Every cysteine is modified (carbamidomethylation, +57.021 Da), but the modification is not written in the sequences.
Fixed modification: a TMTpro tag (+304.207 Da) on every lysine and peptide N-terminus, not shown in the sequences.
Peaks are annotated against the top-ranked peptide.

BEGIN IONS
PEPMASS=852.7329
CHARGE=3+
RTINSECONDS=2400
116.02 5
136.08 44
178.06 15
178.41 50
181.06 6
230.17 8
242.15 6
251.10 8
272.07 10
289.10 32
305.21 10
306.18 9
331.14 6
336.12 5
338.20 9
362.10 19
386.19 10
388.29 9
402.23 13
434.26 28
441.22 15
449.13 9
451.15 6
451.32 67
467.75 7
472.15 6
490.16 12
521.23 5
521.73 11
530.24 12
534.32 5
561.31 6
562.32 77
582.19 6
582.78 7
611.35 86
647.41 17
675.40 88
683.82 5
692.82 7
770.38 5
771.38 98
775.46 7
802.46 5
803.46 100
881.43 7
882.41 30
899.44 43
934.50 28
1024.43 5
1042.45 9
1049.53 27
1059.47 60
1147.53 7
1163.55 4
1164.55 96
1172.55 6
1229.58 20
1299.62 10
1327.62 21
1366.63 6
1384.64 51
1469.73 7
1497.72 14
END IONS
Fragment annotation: [(803.46, "b4"), (771.38, "y3"), (1164.55, "b7"), (675.40, "b3"), (611.35, "y2"), (562.32, "b2"), (451.32, "y1"), (1059.47, "y5"), (1384.64, "b9"), (136.08, "imm Y"), (899.44, "y4"), (289.10, "internal CQ"), (882.41, "y4-NH3"), (434.26, "b1"), (934.50, "b5"), (1049.53, "b6"), (1327.62, "b8"), (1229.58, "y7"), (362.10, "internal MDD"), (647.41, "a3"), (1497.72, "b10"), (530.24, "y5++"), (490.16, "internal QMDD"), (521.73, "y5-NH3++"), (305.21, "cleaved tag"), (386.19, "y3++"), (1299.62, "a8"), (306.18, "y2++"), (1042.45, "y5-NH3"), (449.13, "internal CQC"), (881.43, "y4-H2O"), (775.46, "a4"), (1469.73, "a10"), (1147.53, "b7-NH3"), (451.15, "internal DDYG"), (1172.55, "y6"), (331.14, "internal GLC"), (242.15, "internal QI"), (1366.63, "b9-H2O"), (336.12, "internal DYG"), (534.32, "a2")]
Candidate sequences:
1) EQIQMDDYGLCQCCK, almost certain
PTMs: only the fixed ones; Monoisotopic mass: 2555.1774 Da; Matched intensity: 85%; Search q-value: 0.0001; From protein: Glomulin (GLMN, Q92990); Measured neutral mass: 2555.177 Da; Stretches of unproven order: none

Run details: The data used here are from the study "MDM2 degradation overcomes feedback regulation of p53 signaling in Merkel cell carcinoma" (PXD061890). Material from Homo sapiens was analysed. The peptides result from digestion with trypsin. Instrument used: Orbitrap Fusion Lumos. Fragmentation used: HCD.